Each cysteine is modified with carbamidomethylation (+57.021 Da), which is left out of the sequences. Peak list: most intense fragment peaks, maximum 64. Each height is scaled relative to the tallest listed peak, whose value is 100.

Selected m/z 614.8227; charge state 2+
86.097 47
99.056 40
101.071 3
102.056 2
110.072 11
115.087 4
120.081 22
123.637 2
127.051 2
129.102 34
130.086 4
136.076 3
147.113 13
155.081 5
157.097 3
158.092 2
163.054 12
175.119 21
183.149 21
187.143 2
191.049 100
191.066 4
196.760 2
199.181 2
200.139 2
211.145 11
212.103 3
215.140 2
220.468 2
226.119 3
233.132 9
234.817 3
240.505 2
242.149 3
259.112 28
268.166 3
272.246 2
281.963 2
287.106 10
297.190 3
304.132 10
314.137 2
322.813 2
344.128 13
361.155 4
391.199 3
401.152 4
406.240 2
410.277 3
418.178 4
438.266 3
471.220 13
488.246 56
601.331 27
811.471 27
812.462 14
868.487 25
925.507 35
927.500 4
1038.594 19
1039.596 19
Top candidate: (+43.01)-M(+15.99)IGGPILPSER (confidence 0.99)
PTMs: carbamylation on the N-terminus and oxidation on M1; Formula: C52H89N15O17S; Matched intensity: 64%
Annotated peaks: 175.119 = y1; 391.199 = y3; 488.246 = y4; 601.331 = y5; 811.471 = y7; 406.240 = y7^2; 868.487 = y8; 925.507 = y9; 1038.594 = y10; 191.049 = b1; 304.132 = b2; 361.155 = b3; 418.178 = b4; 158.092 = y1-NH3; 471.220 = y4-NH3; 163.054 = a1; 155.081 = int. GP; 183.149 = int. PI-CO; 211.145 = int. PI; 212.103 = int. GGP; 268.166 = int. GPI; 314.137 = int. PSE; 86.097 = immonium L/I; 102.056 = immonium E; 1039.596 = y10 isotope

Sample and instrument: The biological source of the sample is Homo sapiens. Conditions of this sample: material: lung tissue; clinical group: lung squamous cell carcinoma tumor; method: label-free LC-MS/MS, Q Exactive, basic reversed-phase fractionation; fraction: bRPLC fraction 07. Digested with trypsin. For these spectra the fragmentation method was HCD.